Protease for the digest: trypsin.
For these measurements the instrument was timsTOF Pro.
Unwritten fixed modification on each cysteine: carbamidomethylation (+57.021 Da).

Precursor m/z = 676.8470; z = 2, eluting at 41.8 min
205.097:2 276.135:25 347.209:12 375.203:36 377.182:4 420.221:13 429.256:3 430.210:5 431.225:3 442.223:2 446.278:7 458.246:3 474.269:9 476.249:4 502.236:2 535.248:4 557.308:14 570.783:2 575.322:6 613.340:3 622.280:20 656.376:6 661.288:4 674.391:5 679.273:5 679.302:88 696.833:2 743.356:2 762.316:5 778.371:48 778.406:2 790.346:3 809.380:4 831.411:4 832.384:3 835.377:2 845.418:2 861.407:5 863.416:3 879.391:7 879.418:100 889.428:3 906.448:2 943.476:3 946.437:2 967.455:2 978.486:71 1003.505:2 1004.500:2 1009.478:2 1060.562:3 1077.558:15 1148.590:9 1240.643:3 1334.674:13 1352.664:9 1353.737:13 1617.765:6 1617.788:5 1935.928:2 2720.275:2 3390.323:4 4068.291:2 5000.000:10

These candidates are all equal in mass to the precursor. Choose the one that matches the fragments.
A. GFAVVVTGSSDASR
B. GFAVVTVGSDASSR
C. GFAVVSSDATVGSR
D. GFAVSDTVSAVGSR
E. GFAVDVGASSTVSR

Choose B, GFAVVTVGSDASSR. Looking at matched b and y ions, we get 12 for A, 16 for B, 8 for C, 6 for D and 6 for E.

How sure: 99%
Assigned peaks: 205.097 b2+, 276.135 b3+, 347.209 a4+, 375.203 b4+, 420.221 y4+, 446.278 a5+, 474.269 b5+, 535.248 y5+, 557.308 b6-H2O+, 575.322 b6+, 622.280 y6+, 656.376 b7-H2O+, 661.288 y7-H2O+, 674.391 b7+, 679.302 y7+, 778.371 y8+, 861.407 y9-H2O+, 879.418 y9+, 978.486 y10+, 1004.500 b11+, 1077.558 y11+, 1148.590 y12+